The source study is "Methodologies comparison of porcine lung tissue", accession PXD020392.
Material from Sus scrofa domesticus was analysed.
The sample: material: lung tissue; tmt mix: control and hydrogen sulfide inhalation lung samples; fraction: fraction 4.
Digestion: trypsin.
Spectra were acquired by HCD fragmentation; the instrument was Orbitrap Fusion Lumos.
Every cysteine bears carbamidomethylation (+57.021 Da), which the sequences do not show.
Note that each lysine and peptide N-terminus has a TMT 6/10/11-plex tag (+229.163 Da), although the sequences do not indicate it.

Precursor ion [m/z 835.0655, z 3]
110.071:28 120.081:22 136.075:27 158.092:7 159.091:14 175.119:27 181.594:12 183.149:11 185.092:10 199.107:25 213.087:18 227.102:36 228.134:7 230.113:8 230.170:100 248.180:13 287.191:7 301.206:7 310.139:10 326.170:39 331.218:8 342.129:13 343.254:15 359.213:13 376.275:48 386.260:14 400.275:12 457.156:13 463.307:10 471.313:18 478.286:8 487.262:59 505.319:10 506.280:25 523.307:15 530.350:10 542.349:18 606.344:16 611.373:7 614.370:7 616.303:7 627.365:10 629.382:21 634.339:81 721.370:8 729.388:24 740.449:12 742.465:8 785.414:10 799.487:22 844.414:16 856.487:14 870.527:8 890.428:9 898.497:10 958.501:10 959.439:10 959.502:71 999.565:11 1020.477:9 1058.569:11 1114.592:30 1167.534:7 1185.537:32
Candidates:
* EFQPLDVMEPEDDLEPSAGR (very strong, 99%)
Modifications: only the fixed ones
Chemical formula: C105[13C]4H168N25[15N]O39S
Mass error: -1.6 ppm
Intensity explained: 50%
Backbone bonds with an ion: 12 of 19
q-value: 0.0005
Species: Sus scrofa
Neutral mass: 2502.175 Da
Order not shown by the fragments: P4-D6, M8-E9, P10-E11, P16-G19
Identified fragments:
| m/z | ion |
|---|---|
| 120.081 | imm F |
| 158.092 | y1-NH3 |
| 175.119 | y1 |
| 230.170 | whole tag |
| 326.170 | internal PLD |
| 331.218 | a1 |
| 342.129 | internal PED |
| 359.213 | b1 |
| 457.156 | internal PEDD |
| 478.286 | a2 |
| 487.262 | y5 |
| 506.280 | b2 |
| 606.344 | a3 |
| 616.303 | y6 |
| 634.339 | b3 |
| 729.388 | y7 |
| 844.414 | y8 |
| 959.439 | y9 |
| 959.502 | b6 |
| 1058.569 | b7 |
| 1167.534 | y11-H2O |
| 1185.537 | y11 |